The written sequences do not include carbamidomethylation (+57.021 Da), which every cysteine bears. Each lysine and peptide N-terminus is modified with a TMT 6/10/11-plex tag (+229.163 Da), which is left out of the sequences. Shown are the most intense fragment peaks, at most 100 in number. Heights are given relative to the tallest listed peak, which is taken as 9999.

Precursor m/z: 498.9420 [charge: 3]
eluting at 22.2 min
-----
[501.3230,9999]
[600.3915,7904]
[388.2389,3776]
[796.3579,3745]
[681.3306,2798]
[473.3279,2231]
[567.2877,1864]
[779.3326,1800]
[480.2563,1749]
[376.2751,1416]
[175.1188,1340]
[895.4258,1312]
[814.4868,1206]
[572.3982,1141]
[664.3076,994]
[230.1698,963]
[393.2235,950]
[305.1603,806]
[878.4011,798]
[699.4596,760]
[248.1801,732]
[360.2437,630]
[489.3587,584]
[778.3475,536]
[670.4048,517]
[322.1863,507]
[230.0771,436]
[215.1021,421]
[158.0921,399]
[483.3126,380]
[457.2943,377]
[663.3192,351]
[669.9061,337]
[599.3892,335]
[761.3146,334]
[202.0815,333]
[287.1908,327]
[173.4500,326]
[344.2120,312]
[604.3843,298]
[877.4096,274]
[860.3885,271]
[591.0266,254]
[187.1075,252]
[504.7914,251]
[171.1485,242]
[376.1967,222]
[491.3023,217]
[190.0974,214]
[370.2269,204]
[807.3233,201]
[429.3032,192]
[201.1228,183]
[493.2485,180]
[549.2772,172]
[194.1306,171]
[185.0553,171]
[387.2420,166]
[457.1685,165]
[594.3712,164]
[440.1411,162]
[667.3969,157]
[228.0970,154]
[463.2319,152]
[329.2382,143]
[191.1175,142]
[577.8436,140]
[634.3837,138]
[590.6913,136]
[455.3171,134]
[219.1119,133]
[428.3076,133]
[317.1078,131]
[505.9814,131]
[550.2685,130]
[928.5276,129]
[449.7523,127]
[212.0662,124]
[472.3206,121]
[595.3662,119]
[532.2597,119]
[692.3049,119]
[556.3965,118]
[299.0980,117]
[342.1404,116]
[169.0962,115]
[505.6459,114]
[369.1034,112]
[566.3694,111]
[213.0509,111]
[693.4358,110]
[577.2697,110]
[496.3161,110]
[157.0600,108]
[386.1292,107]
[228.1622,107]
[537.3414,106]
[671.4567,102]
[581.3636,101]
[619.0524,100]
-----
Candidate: GTIVVDNSSAFR
Probability correct: 99%
Calculated mass: 1493.8041 Da | Intensity explained: 80% | Bond coverage: 11 of 11 | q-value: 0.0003 | Stretches of unproven order: none
Fragment assignments:
158.0921,y1-17
175.1188,y1
187.1075,internal-VD-28
191.1175,internal-AF-28
202.0815,internal-NS
215.1021,internal-VD
219.1119,internal-AF
230.0771,internal-DN
230.1698,whole tag
287.1908,b1
299.0980,internal-DNS-18
305.1603,y2-17
317.1078,internal-DNS
322.1863,y2
360.2437,a2
370.2269,b2-18
376.1967,y3-17
388.2389,b2
393.2235,y3
463.2319,y4-17
473.3279,a3
480.2563,y4
483.3126,b3-18
501.3230,b3
549.2772,y5-18
567.2877,y5
572.3982,a4
600.3915,b4
663.3192,y6-18
664.3076,y6-17
681.3306,y6
699.4596,b5
778.3475,y7-18
779.3326,y7-17
796.3579,y7
814.4868,b6
877.4096,y8-18
878.4011,y8-17
895.4258,y8
928.5276,b7

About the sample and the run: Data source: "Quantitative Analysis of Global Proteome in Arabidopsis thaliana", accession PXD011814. Sample species: Arabidopsis thaliana. Sample details: material: seedling. Cleavage enzyme: trypsin. Which instrument and fragmentation? Q Exactive and HCD.